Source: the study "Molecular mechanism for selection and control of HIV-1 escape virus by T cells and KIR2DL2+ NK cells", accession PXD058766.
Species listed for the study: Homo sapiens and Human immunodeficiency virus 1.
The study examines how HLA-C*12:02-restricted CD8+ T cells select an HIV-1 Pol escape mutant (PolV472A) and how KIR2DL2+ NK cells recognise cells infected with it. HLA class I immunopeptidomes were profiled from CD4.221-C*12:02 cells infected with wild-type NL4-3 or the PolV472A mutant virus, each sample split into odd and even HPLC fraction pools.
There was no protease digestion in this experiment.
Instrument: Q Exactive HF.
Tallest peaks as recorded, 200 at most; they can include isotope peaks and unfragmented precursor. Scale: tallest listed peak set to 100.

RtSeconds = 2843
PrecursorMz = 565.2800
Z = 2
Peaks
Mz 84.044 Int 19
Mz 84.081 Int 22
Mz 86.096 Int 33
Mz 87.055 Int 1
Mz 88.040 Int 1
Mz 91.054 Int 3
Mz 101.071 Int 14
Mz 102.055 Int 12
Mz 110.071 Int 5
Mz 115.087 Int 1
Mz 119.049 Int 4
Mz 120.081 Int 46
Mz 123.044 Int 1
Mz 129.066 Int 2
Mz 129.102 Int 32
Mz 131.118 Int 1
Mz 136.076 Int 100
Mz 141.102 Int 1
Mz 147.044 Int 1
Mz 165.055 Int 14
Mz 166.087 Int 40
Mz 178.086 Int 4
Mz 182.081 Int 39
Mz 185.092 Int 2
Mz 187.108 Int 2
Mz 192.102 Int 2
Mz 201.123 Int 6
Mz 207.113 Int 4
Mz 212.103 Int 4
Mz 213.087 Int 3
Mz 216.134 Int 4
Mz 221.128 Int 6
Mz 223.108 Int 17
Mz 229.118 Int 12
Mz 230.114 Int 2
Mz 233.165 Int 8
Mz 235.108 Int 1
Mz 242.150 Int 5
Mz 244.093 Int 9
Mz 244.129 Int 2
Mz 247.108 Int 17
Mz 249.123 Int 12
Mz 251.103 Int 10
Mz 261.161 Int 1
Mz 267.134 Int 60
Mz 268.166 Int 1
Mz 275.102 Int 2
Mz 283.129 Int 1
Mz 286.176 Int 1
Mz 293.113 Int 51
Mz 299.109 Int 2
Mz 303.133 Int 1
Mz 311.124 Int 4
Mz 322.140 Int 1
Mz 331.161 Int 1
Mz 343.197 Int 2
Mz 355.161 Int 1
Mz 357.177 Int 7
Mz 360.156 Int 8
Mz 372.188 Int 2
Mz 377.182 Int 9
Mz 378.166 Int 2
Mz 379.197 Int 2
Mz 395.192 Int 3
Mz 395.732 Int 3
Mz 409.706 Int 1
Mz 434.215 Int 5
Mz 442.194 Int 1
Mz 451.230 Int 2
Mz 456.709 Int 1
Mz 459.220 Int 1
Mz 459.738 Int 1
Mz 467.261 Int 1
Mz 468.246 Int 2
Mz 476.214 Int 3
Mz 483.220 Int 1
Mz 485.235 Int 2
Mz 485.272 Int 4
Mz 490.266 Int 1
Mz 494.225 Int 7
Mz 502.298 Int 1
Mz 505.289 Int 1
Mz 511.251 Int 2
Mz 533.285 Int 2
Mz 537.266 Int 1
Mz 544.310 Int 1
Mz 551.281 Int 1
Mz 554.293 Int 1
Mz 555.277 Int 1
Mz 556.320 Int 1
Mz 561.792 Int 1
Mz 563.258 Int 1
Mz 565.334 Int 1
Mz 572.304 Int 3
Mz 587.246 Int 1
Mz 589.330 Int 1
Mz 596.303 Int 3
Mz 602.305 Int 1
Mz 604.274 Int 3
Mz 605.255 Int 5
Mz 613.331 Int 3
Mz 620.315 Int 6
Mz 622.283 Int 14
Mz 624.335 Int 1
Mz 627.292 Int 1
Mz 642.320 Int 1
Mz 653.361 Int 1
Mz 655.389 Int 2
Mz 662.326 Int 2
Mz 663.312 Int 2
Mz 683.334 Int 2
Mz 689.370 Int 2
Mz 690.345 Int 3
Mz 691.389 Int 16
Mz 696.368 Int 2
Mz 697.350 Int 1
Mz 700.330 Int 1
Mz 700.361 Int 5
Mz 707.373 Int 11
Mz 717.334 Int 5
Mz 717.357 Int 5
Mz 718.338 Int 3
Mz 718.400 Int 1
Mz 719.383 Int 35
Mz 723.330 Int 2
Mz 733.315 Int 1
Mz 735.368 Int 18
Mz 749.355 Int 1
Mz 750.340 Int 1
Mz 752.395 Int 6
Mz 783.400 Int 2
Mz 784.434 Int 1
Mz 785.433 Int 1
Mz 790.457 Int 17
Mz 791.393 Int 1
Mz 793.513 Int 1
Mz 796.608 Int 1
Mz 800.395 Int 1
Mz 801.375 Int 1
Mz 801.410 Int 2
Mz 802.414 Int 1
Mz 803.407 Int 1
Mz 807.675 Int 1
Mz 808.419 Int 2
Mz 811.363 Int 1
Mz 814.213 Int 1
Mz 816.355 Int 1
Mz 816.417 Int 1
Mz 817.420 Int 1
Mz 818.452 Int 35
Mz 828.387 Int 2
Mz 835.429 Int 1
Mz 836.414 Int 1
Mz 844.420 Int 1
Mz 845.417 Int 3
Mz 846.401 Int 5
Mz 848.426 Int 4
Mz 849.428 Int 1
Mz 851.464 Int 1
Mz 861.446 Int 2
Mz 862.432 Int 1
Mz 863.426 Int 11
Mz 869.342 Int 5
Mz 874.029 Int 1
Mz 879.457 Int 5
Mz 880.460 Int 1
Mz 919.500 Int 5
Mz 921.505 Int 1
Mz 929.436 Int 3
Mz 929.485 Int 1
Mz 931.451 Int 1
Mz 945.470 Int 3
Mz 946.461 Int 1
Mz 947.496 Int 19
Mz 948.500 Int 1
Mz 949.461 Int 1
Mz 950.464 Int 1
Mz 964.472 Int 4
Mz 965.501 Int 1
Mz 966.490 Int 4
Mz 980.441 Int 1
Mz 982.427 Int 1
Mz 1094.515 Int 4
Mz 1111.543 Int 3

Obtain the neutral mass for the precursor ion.
Using (m/z − 1.00728) × 2, the mass is 1128.545 Da.

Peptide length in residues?
Number of residues: 9.

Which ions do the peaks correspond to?
166.087	y1
267.134	y2
395.192	y3
879.457	y7
966.490	y8
251.103	b2
379.197	b3
494.225	b4
622.283	b5
735.368	b6
863.426	b7
964.472	b8
249.123	y2-H2O
377.182	y3-H2O
378.166	y3-NH3
490.266	y4-H2O
861.446	y7-H2O
862.432	y7-NH3
949.461	y8-NH3
476.214	b4-H2O
604.274	b5-H2O
605.255	b5-NH3
303.133	b5-NH3²⁺
717.357	b6-H2O
845.417	b7-H2O
846.401	b7-NH3
946.461	b8-H2O
223.108	a2
707.373	a6
835.429	a7
212.103	internal QT-H2O
216.134	internal SK
230.114	internal QT
242.150	internal QL
244.093	internal DQ
244.129	internal KD
331.161	internal SKD
343.197	internal LQT
357.177	internal DQL
372.188	internal KDQ
459.220	internal SKDQ
485.235	internal DQLQ
485.272	internal KDQL
84.044	Imm-Q-NH3
84.081	Imm-K-NH3
86.096	Imm-L/I
88.040	Imm-D
101.071	Imm-Q
120.081	Imm-F
136.076	Imm-Y
880.460	y7 iso1
950.464	y8-NH3 iso1

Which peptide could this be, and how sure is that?
- YSKDQLQTF, 99%

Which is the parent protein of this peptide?
Beta-centractin (ACTR1B, P42025, Homo sapiens), residues 94 to 102; the same sequence is also encoded elsewhere (other genes: 1).